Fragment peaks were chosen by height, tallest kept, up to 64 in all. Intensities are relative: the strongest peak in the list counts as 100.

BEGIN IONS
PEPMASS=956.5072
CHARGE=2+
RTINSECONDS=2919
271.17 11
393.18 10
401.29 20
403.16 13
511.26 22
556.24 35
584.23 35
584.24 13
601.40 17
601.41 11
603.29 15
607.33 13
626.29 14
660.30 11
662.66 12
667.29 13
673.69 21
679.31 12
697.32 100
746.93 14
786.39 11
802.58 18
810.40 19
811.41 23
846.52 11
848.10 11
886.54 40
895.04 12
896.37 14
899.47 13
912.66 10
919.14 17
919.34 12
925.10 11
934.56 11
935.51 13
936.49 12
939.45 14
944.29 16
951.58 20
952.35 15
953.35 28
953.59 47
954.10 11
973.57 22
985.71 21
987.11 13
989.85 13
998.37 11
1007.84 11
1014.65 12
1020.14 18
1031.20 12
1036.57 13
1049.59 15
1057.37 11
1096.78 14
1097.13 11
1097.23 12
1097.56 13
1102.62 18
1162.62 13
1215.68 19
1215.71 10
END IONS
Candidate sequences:
1) ADSFYIIESGEVSILIR: highly likely, 90%
PTMs: none
Calculated monoisotopic mass: 1910.9989 Da
Error: +0.5 ppm
Intensity explained: 34%
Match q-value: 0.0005
From protein: cAMP-dependent protein kinase type II-alpha regulatory subunit (Prkar2a, P12367)
Observed mass: 1911.000 Da
Order not shown by the fragments: A1-Y5, G10-V12, S13-I14, L15-R17
Fragment assignments:
| m/z | ion |
|---|---|
| 271.17 | y_2-NH3 |
| 401.29 | y_3 |
| 403.16 | b_4-H2O |
| 511.26 | internal SFYI |
| 556.24 | a_5 |
| 584.23 | b_5 |
| 601.40 | y_5 |
| 679.31 | b_6-H2O |
| 697.32 | b_6 |
| 810.40 | b_7 |
| 886.54 | y_8 |
| 939.45 | b_8 |
| 973.57 | y_9 |
| 1102.62 | y_10 |

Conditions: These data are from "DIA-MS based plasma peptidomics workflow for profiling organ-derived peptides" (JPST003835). The sample is from Mus musculus. Conditions of this sample: material: plasma; extract: endogenous peptide extract. Digestion enzyme: none used. The instrument in this experiment was timsTOF HT.